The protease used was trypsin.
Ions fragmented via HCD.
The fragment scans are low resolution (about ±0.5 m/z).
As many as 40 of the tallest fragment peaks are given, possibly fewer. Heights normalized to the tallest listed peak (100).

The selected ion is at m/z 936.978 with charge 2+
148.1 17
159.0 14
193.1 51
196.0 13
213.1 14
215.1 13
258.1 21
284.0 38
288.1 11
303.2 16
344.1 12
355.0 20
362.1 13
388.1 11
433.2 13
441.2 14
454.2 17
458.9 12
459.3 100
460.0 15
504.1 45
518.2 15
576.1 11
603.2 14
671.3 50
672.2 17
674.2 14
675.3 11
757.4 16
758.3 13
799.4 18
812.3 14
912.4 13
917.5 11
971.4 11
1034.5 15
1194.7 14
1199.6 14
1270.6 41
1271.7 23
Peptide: [Carbamidomethyl]-YPDAVATWLKPDPSQK
P(correct): 0.70
Observed mass: 1871.941 Da
Peak identities:
148.1 17 unassigned
159.0 14 W immonium
193.1 51 a(1)
196.0 13 unassigned
213.1 14 unassigned
215.1 13 unassigned
258.1 21 y(2)-NH3
284.0 38 unassigned
288.1 11 unassigned
303.2 16 unassigned
344.1 12 y(3)-H2O
355.0 20 unassigned
362.1 13 y(3)
388.1 11 unassigned
433.2 13 b(3)
441.2 14 y(4)-H2O
454.2 17 unassigned
458.9 12 unassigned
459.3 100 y(4)
460.0 15 unassigned
504.1 45 b(4)
518.2 15 unassigned
576.1 11 unassigned
603.2 14 b(5)
671.3 50 y(6)
672.2 17 y(6) 13C
674.2 14 b(6)
675.3 11 unassigned
757.4 16 b(7)-H2O
758.3 13 unassigned
799.4 18 y(7)
812.3 14 unassigned
912.4 13 y(8)
917.5 11 unassigned
971.4 11 unassigned
1034.5 15 unassigned
1194.7 14 unassigned
1199.6 14 y(10)
1270.6 41 y(11)
1271.7 23 y(11) 13C